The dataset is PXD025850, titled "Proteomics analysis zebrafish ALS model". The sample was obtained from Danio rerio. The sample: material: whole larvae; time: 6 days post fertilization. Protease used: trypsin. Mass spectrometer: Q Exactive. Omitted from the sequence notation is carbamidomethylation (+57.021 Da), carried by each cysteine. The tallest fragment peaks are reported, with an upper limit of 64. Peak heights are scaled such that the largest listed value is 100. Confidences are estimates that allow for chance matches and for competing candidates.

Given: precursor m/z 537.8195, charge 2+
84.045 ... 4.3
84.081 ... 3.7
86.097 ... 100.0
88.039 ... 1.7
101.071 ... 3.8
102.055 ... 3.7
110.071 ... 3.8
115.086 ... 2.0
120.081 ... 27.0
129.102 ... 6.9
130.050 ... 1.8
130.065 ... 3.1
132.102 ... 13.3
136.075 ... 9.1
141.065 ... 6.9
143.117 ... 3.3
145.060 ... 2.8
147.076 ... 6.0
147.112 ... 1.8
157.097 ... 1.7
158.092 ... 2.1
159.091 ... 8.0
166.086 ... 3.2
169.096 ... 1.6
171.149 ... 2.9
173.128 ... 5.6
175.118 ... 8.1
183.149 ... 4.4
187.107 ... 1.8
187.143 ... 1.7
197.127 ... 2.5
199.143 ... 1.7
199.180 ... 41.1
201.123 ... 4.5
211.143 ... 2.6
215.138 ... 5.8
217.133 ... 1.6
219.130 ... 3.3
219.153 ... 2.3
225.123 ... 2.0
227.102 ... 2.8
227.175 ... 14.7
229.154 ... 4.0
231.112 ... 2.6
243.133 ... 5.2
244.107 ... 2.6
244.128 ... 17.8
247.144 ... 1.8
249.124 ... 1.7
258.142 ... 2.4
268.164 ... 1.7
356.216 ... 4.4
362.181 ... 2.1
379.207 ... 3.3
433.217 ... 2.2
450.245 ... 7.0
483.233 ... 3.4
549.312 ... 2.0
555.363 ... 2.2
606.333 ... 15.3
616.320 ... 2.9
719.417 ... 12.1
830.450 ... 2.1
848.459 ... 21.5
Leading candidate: LIELGVAGFR
Reliability: secure
Elemental formula: C50H83N13O13
Calculated mass: 1073.6233 Da
Precursor mass error: +1.0 ppm
Explained intensity: 65%
Backbone bonds with an ion: 7 of 9
From protein: Alpha-amylase (amy2al2, Q6DHR7)
Measured neutral mass: 1073.624 Da
What each peak is: 175.118 = y1 | 379.207 = y3 | 450.245 = y4 | 549.312 = y5 | 606.333 = y6 | 719.417 = y7 | 848.459 = y8 | 227.175 = b2 | 356.216 = b3 | 158.092 = y1-NH3 | 362.181 = y3-NH3 | 433.217 = y4-NH3 | 830.450 = y8-H2O | 199.180 = a2 | 129.102 = int GV-CO | 157.097 = int GV | 215.138 = int IE-CO | 225.123 = int IE-H2O | 243.133 = int IE | 84.045 = imm E-H2O | 86.097 = imm L/I | 102.055 = imm E | 120.081 = imm F